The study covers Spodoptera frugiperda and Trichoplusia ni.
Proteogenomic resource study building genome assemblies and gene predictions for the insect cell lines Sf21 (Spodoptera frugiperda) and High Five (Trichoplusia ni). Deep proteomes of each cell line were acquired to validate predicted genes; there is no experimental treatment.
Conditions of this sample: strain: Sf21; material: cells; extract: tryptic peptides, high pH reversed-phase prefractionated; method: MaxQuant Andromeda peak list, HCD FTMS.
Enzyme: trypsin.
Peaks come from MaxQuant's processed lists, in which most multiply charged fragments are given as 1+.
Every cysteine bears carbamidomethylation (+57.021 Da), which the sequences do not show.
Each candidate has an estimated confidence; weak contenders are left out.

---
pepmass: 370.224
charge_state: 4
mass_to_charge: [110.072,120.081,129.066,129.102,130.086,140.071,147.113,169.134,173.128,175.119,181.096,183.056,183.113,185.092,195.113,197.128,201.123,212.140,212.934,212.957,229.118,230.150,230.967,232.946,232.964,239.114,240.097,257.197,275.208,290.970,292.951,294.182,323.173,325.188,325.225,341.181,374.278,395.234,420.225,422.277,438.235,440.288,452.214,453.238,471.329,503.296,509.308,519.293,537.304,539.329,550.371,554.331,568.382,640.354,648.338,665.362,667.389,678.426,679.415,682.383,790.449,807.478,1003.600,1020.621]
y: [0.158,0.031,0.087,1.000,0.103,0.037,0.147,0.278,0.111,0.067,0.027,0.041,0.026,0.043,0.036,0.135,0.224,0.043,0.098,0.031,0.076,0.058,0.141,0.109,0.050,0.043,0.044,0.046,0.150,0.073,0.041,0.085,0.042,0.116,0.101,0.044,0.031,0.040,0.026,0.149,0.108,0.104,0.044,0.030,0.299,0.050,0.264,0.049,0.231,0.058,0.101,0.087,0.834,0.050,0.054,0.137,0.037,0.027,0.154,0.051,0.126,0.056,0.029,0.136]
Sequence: VETKPVQQPPVKK (prob. 99%)
Chemical formula: C67H116N18O19
Bond coverage: 7 of 12
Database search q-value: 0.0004
Measured neutral mass: 1476.867 Da
Marked peaks: 129.10 [y1-H2O] | 130.09 [y1-NH3] | 147.11 [y1] | 201.12 [a2] | 229.12 [b2] | 257.20 [y2-H2O] | 275.21 [y2] | 294.18 [int. PPV] | 323.17 [int. QPP] | 325.19 [int. PVQ] | 325.23 [int. KPV] | 374.28 [y3] | 422.28 [int. PPVK] | 471.33 [y4] | 537.30 [b5-H2O] | 568.38 [y5] | 679.42 [y6-NH3] | 807.48 [y7-NH3] | 1003.60 [y9-NH3] | 1020.62 [y9]